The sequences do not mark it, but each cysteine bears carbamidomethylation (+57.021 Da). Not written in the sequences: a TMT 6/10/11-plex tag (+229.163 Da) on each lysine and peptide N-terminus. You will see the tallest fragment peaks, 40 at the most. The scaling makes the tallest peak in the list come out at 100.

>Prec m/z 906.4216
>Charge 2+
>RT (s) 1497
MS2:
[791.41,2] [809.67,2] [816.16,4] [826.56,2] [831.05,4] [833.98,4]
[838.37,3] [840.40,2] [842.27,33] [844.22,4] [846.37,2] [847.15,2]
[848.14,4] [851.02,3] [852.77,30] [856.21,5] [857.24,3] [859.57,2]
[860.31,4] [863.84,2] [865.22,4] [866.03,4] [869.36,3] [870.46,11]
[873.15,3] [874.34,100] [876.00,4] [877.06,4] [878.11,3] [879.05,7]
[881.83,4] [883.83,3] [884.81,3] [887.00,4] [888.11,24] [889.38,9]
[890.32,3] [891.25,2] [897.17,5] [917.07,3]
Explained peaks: 889.38: a6
Candidates, best first:
- VEQTETPEM(ox)M(ox)EAR, uncertain
Observed mass: 1810.829 Da

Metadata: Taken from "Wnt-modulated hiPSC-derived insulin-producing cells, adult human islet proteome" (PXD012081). In terms of species, the sample is from Homo sapiens. The proteins were cleaved with trypsin. Run on Orbitrap Fusion, fragmented with CID. Fragments were measured at unit resolution, so match them within 0.5 m/z.